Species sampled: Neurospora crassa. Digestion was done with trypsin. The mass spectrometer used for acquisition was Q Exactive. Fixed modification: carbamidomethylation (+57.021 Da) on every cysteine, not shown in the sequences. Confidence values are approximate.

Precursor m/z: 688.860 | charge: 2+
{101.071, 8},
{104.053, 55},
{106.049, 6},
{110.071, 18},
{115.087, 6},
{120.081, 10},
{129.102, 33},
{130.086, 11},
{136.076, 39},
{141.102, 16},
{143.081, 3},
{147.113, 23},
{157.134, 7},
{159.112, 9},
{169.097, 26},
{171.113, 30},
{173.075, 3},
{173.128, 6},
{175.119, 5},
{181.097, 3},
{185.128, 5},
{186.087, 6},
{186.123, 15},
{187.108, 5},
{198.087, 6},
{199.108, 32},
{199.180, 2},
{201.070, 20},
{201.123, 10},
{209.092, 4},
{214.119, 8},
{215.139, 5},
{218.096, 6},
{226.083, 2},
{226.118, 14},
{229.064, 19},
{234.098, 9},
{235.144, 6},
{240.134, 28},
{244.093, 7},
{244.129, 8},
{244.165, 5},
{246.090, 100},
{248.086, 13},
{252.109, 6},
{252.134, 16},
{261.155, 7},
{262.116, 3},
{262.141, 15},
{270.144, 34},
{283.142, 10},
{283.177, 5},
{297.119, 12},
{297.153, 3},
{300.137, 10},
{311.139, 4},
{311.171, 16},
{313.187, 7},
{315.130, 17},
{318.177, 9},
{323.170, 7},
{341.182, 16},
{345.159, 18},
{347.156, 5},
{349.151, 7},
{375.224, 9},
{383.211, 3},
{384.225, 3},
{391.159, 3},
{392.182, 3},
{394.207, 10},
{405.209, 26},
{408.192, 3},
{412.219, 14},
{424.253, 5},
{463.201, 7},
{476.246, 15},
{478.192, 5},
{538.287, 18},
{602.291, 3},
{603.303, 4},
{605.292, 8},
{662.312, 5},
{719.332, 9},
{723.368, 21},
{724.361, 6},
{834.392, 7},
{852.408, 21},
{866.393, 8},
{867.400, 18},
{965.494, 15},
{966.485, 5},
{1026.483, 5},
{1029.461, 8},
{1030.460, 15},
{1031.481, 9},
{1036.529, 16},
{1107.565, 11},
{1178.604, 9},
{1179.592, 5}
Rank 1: TPAAAIEGQYIDK
Reliability: firm
PTMs: none
Formula: C61H97N15O21
Monoisotopic mass: 1375.6983 Da
Matched intensity: 44%
Bond coverage: 10 of 12
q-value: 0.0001
Neutral mass: 1375.705 Da
Stretches of unproven order: T1-P2, G8-Q9
Labelled peaks:
- 101.071: imm(Q)
- 129.102: y(1)-H2O+
- 130.086: y(1)-NH3+
- 136.076: imm(Y)
- 147.113: y(1)+
- 171.113: a(2)+
- 181.097: b(2)-H2O+
- 199.108: b(2)+
- 214.119: int AAA
- 240.134: int PAA
- 244.129: y(2)-H2O+
- 252.134: b(3)-H2O+
- 262.141: y(2)+
- 270.144: b(3)+
- 297.119: int EGQ-H2O
- 311.171: int PAAA
- 313.187: a(4)+
- 315.130: int EGQ
- 323.170: b(4)-H2O+
- 341.182: b(4)+
- 349.151: int GQY
- 375.224: y(3)+
- 384.225: a(5)+
- 392.182: int YID
- 394.207: b(5)-H2O+
- 412.219: b(5)+
- 424.253: int PAAAI
- 478.192: int EGQY
- 538.287: y(4)+
- 723.368: y(6)+
- 834.392: y(7)-H2O+
- 852.408: y(7)+
- 965.494: y(8)+
- 1036.529: y(9)+
- 1107.565: y(10)+
- 1178.604: y(11)+